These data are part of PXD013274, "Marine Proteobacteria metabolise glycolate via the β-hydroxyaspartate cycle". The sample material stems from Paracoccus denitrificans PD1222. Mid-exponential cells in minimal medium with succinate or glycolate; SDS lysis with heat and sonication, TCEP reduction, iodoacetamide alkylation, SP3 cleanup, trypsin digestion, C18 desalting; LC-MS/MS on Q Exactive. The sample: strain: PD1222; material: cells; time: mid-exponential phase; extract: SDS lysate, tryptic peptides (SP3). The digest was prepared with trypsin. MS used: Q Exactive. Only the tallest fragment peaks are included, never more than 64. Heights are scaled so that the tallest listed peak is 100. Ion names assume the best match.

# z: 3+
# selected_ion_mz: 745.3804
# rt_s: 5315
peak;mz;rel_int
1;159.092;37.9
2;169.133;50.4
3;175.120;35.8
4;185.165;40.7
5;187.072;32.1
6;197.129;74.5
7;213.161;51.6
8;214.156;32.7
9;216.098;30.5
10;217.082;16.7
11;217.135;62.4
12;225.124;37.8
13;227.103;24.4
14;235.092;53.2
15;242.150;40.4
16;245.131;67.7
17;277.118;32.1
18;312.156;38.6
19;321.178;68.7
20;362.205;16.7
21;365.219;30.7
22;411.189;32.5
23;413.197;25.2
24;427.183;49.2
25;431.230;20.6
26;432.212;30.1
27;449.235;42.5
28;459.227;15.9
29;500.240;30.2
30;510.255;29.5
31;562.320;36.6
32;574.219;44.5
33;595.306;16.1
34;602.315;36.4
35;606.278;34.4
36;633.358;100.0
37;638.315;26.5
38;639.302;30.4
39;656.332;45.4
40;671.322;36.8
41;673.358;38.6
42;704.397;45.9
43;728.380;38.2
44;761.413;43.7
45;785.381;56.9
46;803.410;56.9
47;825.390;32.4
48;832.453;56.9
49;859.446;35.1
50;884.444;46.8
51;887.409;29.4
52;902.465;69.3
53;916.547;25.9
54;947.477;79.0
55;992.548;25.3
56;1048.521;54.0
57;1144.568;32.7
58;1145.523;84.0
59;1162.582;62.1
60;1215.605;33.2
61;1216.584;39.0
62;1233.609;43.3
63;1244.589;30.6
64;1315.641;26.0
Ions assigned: 321.178 = y3 +SSK; 449.235 = y4 +Q; 225.124 = y4^2; 562.320 = y5 +L; 633.358 = y6 +A; 761.413 = y7 +Q; 832.453 = y8 +A; 947.477 = y9 +D; 1048.521 = y10 +T; 1162.582 = y11 +N; 1233.609 = y12 +A; 242.150 = b2 +QL; 656.332 = b6; 902.465 = b8 +FV; 431.230 = y4-H2O; 432.212 = y4-NH3; 1144.568 = y11-H2O; 1215.605 = y12-H2O; 1216.584 = y12-NH3; 1315.641 = y13-NH3; 411.189 = b4-NH3; 510.255 = b5-NH3; 638.315 = b6-H2O; 639.302 = b6-NH3; 785.381 = b7-H2O; 884.444 = b8-H2O; 214.156 = a2; 187.072 = internal EG; 216.098 = internal NT; 217.082 = internal TD; 277.118 = internal EF
Peptide call: QLEGVEFVVANTDAQALQSSK 99%
Calculated monoisotopic mass: 2233.1226 Da | Precursor error: -1.5 ppm | Explained intensity: 50% | Backbone bonds with an ion: 13 of 20 | Protein: Cell division protein FtsZ (ftsZ, A1BAK7) | Location: 39-59